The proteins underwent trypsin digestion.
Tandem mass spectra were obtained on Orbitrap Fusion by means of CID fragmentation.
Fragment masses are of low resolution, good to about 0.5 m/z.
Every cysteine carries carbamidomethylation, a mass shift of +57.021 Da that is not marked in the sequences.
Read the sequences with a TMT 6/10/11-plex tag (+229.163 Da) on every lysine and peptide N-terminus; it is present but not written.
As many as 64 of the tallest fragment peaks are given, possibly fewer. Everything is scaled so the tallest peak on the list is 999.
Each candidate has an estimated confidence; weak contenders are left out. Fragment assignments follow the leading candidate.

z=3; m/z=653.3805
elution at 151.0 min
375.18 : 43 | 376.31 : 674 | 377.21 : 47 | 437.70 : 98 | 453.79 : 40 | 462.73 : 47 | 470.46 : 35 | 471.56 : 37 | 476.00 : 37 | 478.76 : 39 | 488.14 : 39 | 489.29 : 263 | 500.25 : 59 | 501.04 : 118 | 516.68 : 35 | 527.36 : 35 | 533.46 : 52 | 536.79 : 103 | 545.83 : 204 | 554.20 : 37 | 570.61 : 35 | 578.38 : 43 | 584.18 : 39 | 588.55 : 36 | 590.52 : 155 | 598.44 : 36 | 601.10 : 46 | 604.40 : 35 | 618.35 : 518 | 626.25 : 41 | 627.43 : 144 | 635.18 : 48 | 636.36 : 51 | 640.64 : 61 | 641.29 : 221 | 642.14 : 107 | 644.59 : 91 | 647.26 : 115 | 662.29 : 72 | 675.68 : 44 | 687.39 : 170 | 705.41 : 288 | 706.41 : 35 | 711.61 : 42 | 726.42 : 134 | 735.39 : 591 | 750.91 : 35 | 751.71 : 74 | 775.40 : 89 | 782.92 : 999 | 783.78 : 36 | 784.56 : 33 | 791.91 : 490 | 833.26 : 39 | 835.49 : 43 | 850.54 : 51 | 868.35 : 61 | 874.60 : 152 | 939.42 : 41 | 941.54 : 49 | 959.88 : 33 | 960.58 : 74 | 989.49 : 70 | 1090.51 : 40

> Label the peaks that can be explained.
376.31 (y1), 489.29 (y2), 590.52 (y3), 705.41 (y4), 868.35 (y5), 662.29 (b4), 775.40 (b5), 874.60 (b6), 437.70 (b6++), 989.49 (b7), 1090.51 (b8), 545.83 (b8++), 627.43 (b9++), 735.39 (b11++), 791.91 (b12++), 687.39 (y4-H2O), 536.79 (b8-H2O++), 618.35 (b9-H2O++), 726.42 (b11-H2O++), 782.92 (b12-H2O++), 377.21 (y1 isotope), 706.41 (y4 isotope)

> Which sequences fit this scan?
TFLALVDTYDTLK
Estimated probability: 0.99

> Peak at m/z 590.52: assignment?
m/z 590.52 is due to y3, that is, the last 3 residues (TLK), charge 1+.

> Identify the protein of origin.
Nicotinate phosphoribosyltransferase (PAPYR_260, A0ABQ8UV92), residues 275 to 287.